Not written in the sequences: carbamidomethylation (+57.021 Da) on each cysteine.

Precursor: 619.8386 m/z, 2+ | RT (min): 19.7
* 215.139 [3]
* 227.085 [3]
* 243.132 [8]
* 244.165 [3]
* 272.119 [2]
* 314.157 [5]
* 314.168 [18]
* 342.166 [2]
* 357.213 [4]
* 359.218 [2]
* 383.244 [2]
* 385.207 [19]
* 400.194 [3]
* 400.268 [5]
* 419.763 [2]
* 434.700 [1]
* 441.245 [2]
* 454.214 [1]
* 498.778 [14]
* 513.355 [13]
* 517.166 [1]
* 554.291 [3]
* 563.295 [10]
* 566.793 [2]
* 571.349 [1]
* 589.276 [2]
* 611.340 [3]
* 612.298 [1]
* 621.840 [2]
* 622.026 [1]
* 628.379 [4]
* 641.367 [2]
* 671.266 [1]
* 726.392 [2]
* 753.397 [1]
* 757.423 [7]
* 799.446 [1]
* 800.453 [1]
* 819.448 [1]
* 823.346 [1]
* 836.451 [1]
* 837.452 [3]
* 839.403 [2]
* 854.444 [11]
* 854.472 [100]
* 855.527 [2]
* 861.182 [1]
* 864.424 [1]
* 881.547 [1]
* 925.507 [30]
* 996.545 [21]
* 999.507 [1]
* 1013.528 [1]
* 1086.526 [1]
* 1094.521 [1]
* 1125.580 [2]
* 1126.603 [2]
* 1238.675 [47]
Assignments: 215.139 -> a2; 243.132 -> b2; 244.165 -> y2; 314.168 -> b3; 357.213 -> a4; 383.244 -> y3-NH3; 385.207 -> b4; 400.268 -> y3; 498.778 -> y9++; 513.355 -> y4; 554.291 -> y10-H2O++; 563.295 -> y10++; 611.340 -> y5-NH3; 628.379 -> y5; 757.423 -> y6; 836.451 -> y7-H2O; 837.452 -> y7-NH3; 839.403 -> b8; 854.472 -> y7; 925.507 -> y8; 996.545 -> y9; 1125.580 -> y10; 1238.675 -> parent
Potential peptides:
  IEAAPEDIRPK (99%)
Molecular formula: C54H91N15O18
Monoisotopic mass: 1237.6667 Da
Order taken from the database: P10-K11

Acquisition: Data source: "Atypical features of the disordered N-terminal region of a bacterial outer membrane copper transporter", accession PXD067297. Source organism: Caulobacter vibrioides NA1000. Sample conditions: strain: NA1000; medium: PYE. The protein sample was treated with trypsin for digestion. Acquisition was done on timsTOF Pro.